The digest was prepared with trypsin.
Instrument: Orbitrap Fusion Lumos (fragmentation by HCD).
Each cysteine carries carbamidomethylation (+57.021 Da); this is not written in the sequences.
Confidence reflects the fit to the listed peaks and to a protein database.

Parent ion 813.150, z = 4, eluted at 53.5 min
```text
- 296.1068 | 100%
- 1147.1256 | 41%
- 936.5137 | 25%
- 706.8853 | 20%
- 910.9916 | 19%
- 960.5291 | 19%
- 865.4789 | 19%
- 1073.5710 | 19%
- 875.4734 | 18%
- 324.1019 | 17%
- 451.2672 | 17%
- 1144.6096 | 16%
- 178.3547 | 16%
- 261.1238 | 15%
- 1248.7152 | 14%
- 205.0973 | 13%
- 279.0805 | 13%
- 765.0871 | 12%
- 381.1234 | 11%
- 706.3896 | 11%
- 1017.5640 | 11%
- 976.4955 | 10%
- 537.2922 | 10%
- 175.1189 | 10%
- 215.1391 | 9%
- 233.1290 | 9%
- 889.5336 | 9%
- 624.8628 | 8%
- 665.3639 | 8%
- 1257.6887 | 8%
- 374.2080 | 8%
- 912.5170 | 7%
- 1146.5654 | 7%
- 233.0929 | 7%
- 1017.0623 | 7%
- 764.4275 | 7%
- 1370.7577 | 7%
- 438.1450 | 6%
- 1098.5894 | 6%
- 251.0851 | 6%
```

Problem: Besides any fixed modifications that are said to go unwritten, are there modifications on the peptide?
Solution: No, none.

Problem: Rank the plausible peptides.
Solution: CYGGDSSTEPYIVAHNQLLAHATVVDLYR
Match confidence: very strong

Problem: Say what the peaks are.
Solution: y1 175.1189 | y3 451.2672 | y5 665.3639 | y6 764.4275 | y7 865.4789 | y8 936.5137 | y9 1073.5710 | y9++ 537.2922 | y10 1144.6096 | y11 1257.6887 | y15++ 875.4734 | y16++ 910.9916 | y17++ 960.5291 | y18++ 1017.0623 | y19++ 1098.5894 | y20++ 1147.1256 | y20+++ 765.0871 | b2 324.1019 | b3 381.1234 | b4 438.1450 | y6-NH3++ 374.2080 | a2 296.1068 | int(PY-CO) 233.1290 | int(PY) 261.1238 | y18++ 13C 1017.5640

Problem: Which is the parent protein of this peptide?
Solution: Myrosinase 2 (TGG2, Q9C5C2), residues 244 to 272 (shared; other genes: 4).

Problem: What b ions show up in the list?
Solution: b2, b3 and b4.

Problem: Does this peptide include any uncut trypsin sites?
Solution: None present.